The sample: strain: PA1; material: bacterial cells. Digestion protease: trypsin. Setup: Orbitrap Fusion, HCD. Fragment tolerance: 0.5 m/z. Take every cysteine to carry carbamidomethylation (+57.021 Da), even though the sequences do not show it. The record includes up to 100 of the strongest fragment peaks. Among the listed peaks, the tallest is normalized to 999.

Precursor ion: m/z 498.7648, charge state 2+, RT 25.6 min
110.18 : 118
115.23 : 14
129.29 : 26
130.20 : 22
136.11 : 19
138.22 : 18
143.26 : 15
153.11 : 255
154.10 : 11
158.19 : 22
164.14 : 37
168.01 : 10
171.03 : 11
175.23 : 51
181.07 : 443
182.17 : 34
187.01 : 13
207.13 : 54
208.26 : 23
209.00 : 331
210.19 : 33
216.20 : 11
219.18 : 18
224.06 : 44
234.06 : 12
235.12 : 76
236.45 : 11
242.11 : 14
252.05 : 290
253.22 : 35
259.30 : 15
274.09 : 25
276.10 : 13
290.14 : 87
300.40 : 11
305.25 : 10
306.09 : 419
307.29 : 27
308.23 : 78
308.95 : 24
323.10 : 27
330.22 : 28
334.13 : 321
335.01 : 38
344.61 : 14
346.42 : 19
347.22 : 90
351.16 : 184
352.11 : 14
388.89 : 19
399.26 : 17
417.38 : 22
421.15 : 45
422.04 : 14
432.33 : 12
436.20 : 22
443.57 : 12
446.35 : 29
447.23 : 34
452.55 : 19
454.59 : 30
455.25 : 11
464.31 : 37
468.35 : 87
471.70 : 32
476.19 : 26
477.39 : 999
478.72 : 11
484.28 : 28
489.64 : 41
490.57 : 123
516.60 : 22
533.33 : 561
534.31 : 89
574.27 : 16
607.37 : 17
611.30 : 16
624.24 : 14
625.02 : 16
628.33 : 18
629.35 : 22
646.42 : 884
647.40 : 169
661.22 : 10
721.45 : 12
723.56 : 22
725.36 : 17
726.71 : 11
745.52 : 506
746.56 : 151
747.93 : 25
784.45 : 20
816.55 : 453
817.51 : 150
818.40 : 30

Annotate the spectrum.
m/z 110.18: H immonium
m/z 153.11: a1
m/z 158.19: y1-NH3
m/z 175.23: y1
m/z 181.07: b1
m/z 252.05: b2
m/z 330.22: y3-NH3
m/z 347.22: y3
m/z 351.16: b3
m/z 352.11: b3 isotope
m/z 446.35: b4-H2O
m/z 464.31: b4
m/z 490.57: precursor-NH3++
m/z 533.33: y5
m/z 534.31: y5 isotope
m/z 629.35: y6-NH3
m/z 646.42: y6
m/z 647.40: y6 isotope
m/z 745.52: y7
m/z 746.56: y7 isotope
m/z 816.55: y8
m/z 817.51: y8 isotope

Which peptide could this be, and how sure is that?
{"[Carbamyl]-HAVLGEATR": 0.85}

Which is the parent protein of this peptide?
Serine--glyoxylate aminotransferase (KEC54_10185, A0AAX3WMZ9), residues 282 to 290; it is shared, with other genes numbering 1.

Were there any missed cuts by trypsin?
No missed cleavages.

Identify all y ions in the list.
y1, y3, y5, y6, y7 and y8.